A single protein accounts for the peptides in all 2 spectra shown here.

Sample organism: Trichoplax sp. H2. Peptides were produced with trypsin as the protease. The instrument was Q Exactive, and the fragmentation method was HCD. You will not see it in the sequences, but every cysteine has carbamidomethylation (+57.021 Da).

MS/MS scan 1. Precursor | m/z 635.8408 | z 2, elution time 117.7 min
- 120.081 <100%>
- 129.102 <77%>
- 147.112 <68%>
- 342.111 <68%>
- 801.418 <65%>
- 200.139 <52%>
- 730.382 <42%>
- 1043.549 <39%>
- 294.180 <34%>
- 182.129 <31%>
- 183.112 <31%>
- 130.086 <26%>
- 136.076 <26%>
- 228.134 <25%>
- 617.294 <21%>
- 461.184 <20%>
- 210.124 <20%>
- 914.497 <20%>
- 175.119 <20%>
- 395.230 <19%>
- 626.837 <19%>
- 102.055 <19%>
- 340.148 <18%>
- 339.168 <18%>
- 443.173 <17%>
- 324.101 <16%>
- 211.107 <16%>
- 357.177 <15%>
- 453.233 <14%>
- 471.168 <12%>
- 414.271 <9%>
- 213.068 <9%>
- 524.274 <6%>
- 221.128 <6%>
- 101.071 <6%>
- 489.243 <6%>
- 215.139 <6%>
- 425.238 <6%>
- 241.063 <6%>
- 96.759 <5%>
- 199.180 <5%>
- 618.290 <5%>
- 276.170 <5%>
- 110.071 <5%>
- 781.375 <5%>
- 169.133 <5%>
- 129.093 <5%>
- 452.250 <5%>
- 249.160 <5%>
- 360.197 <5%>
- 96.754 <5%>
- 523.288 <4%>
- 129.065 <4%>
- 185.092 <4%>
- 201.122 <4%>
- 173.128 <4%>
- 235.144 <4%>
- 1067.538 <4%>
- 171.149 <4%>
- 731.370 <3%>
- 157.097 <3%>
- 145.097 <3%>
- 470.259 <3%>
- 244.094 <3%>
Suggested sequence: QVEIALQENAR
Confidence: 99%
Matched peaks: a1 101.07, imm(E) 102.06, y1 175.12, a2 200.14, b2-H2O 210.12, b2-NH3 211.11, b2 228.13, b3-H2O 339.17, b3-NH3 340.15, b3 357.18, y3 360.20, b4-H2O 452.25, b4-NH3 453.23, b4 470.26, y4 489.24, b5-H2O 523.29, b5-NH3 524.27, y5 617.29, precursor-H2O(2+) 626.84, y6 730.38, y7 801.42, y8 914.50, y9 1043.55

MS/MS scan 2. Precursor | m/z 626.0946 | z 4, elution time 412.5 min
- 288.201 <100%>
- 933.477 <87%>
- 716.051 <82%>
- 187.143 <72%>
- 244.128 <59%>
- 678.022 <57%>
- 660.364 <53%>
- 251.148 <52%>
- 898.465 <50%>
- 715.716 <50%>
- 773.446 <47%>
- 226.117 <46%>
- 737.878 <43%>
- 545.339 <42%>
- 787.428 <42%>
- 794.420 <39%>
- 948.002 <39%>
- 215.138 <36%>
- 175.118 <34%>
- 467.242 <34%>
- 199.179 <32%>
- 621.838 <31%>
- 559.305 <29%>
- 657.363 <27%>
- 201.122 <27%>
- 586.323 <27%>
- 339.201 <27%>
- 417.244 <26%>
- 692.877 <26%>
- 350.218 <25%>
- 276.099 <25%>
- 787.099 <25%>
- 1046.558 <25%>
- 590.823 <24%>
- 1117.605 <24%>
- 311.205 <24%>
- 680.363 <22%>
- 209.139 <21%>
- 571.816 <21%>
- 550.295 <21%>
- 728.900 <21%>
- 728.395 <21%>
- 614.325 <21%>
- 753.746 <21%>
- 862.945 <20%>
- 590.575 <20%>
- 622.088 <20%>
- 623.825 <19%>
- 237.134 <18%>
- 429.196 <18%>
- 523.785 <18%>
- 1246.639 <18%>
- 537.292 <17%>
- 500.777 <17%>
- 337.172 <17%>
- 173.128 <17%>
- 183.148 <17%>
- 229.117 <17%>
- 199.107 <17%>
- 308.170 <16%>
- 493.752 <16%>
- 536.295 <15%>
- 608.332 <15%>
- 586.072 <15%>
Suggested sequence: AATILHVAHLDIEAICLDKELR
Confidence: 99%
Matched peaks: y1 175.12, internal TI-CO 187.14, internal LD-CO 201.12, internal HV-CO 209.14, internal TI 215.14, b3-H2O 226.12, internal LD 229.12, internal HV 237.13, b3 244.13, internal LH 251.15, y2 288.20, internal HVA 308.17, b4-H2O 339.20, internal LHV 350.22, y3 417.24, internal DIEA 429.20, y7(2+) 467.24, y8(2+) 523.79, y4 545.34, y9-H2O(2+) 550.30, y9(2+) 559.31, b11(2+) 571.82, y20(4+) 590.58, y20(4+) isotope 590.82, y21(4+) 608.33, precursor-NH3(4+) 621.84, precursor-NH3(4+) isotope 622.09, y10(2+) 623.83, y5 660.36, y17(3+) 678.02, y11(2+) 680.36, b13(2+) 692.88, y18(3+) 715.72, y18(3+) isotope 716.05, b14(2+) 728.40, b14(2+) isotope 728.90, y12(2+) 737.88, y6 773.45, y20(3+) 787.10, y20(3+) isotope 787.43, y13(2+) 794.42, y14(2+) 862.95, y15(2+) 898.47, y7 933.48, y16(2+) 948.00, y8 1046.56, y9 1117.61, y10 1246.64

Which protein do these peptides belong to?
Argininosuccinate synthase (TRIADDRAFT_21771, B3RNC9, Trichoplax adhaerens).

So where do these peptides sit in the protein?
QVEIALQENAR (103-113), AATILHVAHLDIEAICLDKELR (287-308).

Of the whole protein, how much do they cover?
Covered: 33 of 399 residues = 8%.